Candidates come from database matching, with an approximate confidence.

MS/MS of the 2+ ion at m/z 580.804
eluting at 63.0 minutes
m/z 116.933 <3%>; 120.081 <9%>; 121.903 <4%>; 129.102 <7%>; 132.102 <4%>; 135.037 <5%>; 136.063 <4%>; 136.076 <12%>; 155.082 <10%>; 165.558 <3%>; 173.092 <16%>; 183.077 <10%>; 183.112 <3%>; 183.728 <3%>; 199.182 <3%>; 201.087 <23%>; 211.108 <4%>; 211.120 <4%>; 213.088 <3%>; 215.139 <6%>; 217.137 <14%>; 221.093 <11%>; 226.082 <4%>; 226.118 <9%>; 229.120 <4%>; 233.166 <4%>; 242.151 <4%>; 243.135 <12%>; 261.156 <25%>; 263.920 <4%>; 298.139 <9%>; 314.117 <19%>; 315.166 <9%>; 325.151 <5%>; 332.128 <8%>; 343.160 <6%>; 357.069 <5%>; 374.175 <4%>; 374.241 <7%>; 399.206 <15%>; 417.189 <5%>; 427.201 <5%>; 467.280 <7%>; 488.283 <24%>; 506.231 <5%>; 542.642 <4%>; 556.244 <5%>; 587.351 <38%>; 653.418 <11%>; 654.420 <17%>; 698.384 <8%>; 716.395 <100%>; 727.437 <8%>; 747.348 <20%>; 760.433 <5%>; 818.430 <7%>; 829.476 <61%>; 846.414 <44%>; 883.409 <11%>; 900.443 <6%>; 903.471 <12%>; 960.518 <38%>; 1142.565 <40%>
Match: EAMIEVNINK [99%]
Mods: none | Elemental formula: C49H85N13O17S | Organism: Homo sapiens | Measured neutral mass: 1159.593 Da | Stretches of unproven order: E1-A2, N9-K10
Annotation:
m/z 116.933 <3%> = unassigned; 120.081 <9%> = unassigned; 121.903 <4%> = unassigned; 129.102 <7%> = y(1)-H2O+; 132.102 <4%> = unassigned; 135.037 <5%> = unassigned; 136.063 <4%> = unassigned; 136.076 <12%> = unassigned; 155.082 <10%> = unassigned; 165.558 <3%> = unassigned; 173.092 <16%> = a(2)+; 183.077 <10%> = b(2)-H2O+; 183.112 <3%> = unassigned; 183.728 <3%> = unassigned; 199.182 <3%> = unassigned; 201.087 <23%> = b(2)+; 211.108 <4%> = internal-EV-H2O; 211.120 <4%> = unassigned; 213.088 <3%> = unassigned; 215.139 <6%> = internal-IE-CO; 217.137 <14%> = unassigned; 221.093 <11%> = unassigned; 226.082 <4%> = unassigned; 226.118 <9%> = unassigned; 229.120 <4%> = internal-EV; 233.166 <4%> = unassigned; 242.151 <4%> = unassigned; 243.135 <12%> = internal-IE; 261.156 <25%> = y(2)+; 263.920 <4%> = unassigned; 298.139 <9%> = unassigned; 314.117 <19%> = b(3)-H2O+; 315.166 <9%> = unassigned; 325.151 <5%> = internal-EVN-H2O; 332.128 <8%> = b(3)+; 343.160 <6%> = internal-EVN; 357.069 <5%> = unassigned; 374.175 <4%> = internal-MIE; 374.241 <7%> = y(3)+; 399.206 <15%> = unassigned; 417.189 <5%> = unassigned; 427.201 <5%> = b(4)-H2O+; 467.280 <7%> = unassigned; 488.283 <24%> = y(4)+; 506.231 <5%> = unassigned; 542.642 <4%> = unassigned; 556.244 <5%> = b(5)-H2O+; 587.351 <38%> = y(5)+; 653.418 <11%> = unassigned; 654.420 <17%> = unassigned; 698.384 <8%> = y(6)-H2O+; 716.395 <100%> = y(6)+; 727.437 <8%> = unassigned; 747.348 <20%> = unassigned; 760.433 <5%> = unassigned; 818.430 <7%> = unassigned; 829.476 <61%> = y(7)+; 846.414 <44%> = unassigned; 883.409 <11%> = unassigned; 900.443 <6%> = b(8)+; 903.471 <12%> = unassigned; 960.518 <38%> = y(8)+; 1142.565 <40%> = unassigned

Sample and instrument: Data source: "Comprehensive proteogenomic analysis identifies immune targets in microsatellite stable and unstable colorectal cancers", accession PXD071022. Taxonomy: Homo sapiens. The sample: material: primary tumor tissue (colon); clinical group: colorectal adenocarcinoma; extract: HLA class I peptides (W6/32 immunoprecipitation). The samples were not digested with a protease. Source instrument: Orbitrap Ascend.